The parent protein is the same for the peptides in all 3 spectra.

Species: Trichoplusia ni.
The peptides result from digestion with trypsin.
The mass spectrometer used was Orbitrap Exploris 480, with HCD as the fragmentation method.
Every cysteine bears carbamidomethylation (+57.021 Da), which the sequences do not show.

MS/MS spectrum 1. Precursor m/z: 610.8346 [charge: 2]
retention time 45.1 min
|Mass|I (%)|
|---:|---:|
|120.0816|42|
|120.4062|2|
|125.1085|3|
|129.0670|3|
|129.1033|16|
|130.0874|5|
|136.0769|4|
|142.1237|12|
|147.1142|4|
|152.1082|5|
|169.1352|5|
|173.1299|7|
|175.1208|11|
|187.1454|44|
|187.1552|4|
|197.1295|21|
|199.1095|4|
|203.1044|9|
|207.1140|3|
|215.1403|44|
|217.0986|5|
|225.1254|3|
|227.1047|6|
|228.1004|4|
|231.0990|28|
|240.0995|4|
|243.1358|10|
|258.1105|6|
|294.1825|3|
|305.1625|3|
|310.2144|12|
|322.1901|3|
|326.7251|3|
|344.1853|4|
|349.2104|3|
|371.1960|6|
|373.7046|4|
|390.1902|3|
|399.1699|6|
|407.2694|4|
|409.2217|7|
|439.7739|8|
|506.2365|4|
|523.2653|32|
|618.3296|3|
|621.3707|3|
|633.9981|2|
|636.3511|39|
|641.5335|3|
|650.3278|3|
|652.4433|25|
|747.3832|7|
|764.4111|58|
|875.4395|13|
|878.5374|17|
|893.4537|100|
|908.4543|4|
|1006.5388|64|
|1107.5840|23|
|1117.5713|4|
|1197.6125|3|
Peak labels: 175.1208 (y1), 322.1901 (y2), 409.2217 (y3), 523.2653 (y4), 636.3511 (y5), 764.4111 (y6), 893.4537 (y7), 1006.5388 (y8), 1107.5840 (y9), 215.1403 (b2), 305.1625 (y2-NH3), 506.2365 (y4-NH3), 747.3832 (y6-NH3), 373.7046 (y6-H2O^2), 875.4395 (y7-H2O), 197.1295 (b2-H2O), 310.2144 (b3-H2O), 187.1454 (a2), 225.1254 (internal IE-H2O), 240.0995 (internal EQ-H2O), 243.1358 (internal IE), 258.1105 (internal EQ), 344.1853 (internal TIE), 371.1960 (internal IEQ), 120.0816 (imm. F)
Candidate sequences:
  LTIEQINSFR, probability 99%

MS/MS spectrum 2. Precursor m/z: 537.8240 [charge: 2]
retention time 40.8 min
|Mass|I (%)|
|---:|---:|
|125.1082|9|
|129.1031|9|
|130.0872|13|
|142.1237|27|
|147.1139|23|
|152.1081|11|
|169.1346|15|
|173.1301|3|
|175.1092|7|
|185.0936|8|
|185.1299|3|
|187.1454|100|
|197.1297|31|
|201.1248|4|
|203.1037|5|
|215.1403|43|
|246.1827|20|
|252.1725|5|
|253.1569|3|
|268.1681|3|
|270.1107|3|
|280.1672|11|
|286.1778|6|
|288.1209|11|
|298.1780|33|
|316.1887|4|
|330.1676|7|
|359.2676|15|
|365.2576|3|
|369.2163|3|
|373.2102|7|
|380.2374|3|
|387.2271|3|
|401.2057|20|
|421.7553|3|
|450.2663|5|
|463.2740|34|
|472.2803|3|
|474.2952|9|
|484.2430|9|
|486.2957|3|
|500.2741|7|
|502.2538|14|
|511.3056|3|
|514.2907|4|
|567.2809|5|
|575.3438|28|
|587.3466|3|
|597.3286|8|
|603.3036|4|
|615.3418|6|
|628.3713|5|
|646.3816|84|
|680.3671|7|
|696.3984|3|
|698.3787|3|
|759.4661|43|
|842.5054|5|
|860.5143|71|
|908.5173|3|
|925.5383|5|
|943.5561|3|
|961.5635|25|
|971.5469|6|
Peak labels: 147.1139 (y1), 246.1827 (y2), 359.2676 (y3), 474.2952 (y4), 575.3438 (y5), 646.3816 (y6), 759.4661 (y7), 380.2374 (y7^2), 860.5143 (y8), 961.5635 (y9), 215.1403 (b2), 316.1887 (b3), 129.1031 (y1-H2O), 130.0872 (y1-NH3), 628.3713 (y6-H2O), 842.5054 (y8-H2O), 421.7553 (y8-H2O^2), 943.5561 (y9-H2O), 472.2803 (y9-H2O^2), 197.1297 (b2-H2O), 298.1780 (b3-H2O), 698.3787 (b7-H2O), 187.1454 (a2), 175.1092 (internal TT-CO), 185.0936 (internal TT-H2O), 185.1299 (internal LA), 203.1037 (internal TT), 268.1681 (internal TLA-H2O), 270.1107 (internal ATD-H2O), 286.1778 (internal TLA), 288.1209 (internal ATD), 330.1676 (internal TDI), 387.2271 (internal TTLA), 401.2057 (internal LATD)
Candidate sequences:
  LTTLATDIVK, probability 99%

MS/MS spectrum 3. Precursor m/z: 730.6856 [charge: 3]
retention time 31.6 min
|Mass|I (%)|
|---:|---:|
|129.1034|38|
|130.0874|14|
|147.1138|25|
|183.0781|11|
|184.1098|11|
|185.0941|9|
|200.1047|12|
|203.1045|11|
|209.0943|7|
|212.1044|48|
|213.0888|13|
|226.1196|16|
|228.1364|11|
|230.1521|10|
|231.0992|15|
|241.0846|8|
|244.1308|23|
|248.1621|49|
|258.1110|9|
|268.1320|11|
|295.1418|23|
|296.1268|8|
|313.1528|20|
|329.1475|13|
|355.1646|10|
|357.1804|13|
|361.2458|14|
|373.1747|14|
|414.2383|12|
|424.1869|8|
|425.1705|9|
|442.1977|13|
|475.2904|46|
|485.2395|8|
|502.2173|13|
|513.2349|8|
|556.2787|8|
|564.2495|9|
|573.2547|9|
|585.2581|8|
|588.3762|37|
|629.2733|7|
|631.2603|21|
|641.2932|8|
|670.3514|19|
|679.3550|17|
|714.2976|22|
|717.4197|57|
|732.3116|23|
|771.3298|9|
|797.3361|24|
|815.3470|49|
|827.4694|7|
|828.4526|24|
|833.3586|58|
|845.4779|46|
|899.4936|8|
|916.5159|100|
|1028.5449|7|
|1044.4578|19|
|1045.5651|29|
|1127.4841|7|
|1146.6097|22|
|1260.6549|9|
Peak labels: 147.1138 (y1), 248.1621 (y2), 361.2458 (y3), 475.2904 (y4), 588.3762 (y5), 717.4197 (y6), 845.4779 (y7), 916.5159 (y8), 1045.5651 (y9), 1146.6097 (y10), 1260.6549 (y11), 679.3550 (y12^2), 244.1308 (b2), 373.1747 (b3), 502.2173 (b4), 631.2603 (b5), 732.3116 (b6), 833.3586 (b7), 1044.4578 (b9), 573.2547 (b10^2), 129.1034 (y1-H2O), 130.0874 (y1-NH3), 230.1521 (y2-H2O), 827.4694 (y7-H2O), 828.4526 (y7-NH3), 414.2383 (y7-H2O^2), 899.4936 (y8-NH3), 670.3514 (y12-H2O^2), 226.1196 (b2-H2O), 355.1646 (b3-H2O), 714.2976 (b6-H2O), 815.3470 (b7-H2O), 1127.4841 (b10-H2O), 564.2495 (b10-H2O^2), 184.1098 (internal PN-CO), 185.0941 (internal TT-H2O), 200.1047 (internal AQ), 203.1045 (internal TT), 212.1044 (internal PN), 213.0888 (internal ET-H2O), 228.1364 (internal IN), 231.0992 (internal ET), 258.1110 (internal QE), 295.1418 (internal TPN-H2O), 313.1528 (internal TPN), 329.1475 (internal EAQ), 357.1804 (internal EIN), 442.1977 (internal PNTE), 485.2395 (internal QEIN), 513.2349 (internal PNTEA), 641.2932 (internal PNTEAQ)
Candidate sequences:
  DKEEETTPNTEAQEINITK, probability 99%

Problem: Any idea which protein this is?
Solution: Uncharacterized protein LOC113494676 isoform X1 (LOC113494676, A0A7E5VKP1).